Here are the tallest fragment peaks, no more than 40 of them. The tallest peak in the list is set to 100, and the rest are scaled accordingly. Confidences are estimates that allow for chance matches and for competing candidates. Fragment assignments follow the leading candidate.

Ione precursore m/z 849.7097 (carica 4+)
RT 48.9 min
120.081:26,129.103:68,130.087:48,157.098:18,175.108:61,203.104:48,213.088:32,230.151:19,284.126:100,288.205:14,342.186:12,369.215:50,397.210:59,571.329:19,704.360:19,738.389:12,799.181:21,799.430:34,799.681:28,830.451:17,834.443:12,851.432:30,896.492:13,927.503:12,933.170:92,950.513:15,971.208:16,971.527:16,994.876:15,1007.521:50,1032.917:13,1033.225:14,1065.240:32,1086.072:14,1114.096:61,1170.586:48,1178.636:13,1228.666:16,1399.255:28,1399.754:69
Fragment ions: y2 288.21, y6 704.36, y7 851.43, y9 1007.52, y10 1170.59, y14^2+ 830.45, y19^2+ 1114.10, y21^2+ 1228.67, y24^2+ 1399.26, y24^3+ 933.17, y28^3+ 1065.24, y28^4+ 799.18, b2 203.10, a2 175.11, internal GV-CO 129.10, internal GV 157.10, internal PD 213.09, internal TK 230.15, internal PDA 284.13, internal LPM 342.19, internal PDAL 397.21, internal PMLTK 571.33, Imm-F 120.08, y28^4+ 13C 799.43, y28^4+ 13C2 799.68, y24^2+ 13C 1399.75
Proposed sequence: TTPDALPMLTKPEVIELFTKYGVFSEAELR [good]
Bonds covered: 10 of 29
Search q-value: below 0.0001
Organism: Nitratidesulfovibrio vulgaris

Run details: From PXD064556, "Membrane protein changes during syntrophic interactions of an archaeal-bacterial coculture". The study's record names Nitratidesulfovibrio vulgaris str. Hildenborough and Methanococcus maripaludis S2. Sample conditions: material: whole cells; medium: CCMA medium, anaerobic, 37 °C; time: stationary phase. For digestion, trypsin was used. MS instrument: Orbitrap Exploris 480 | fragmentation: HCD.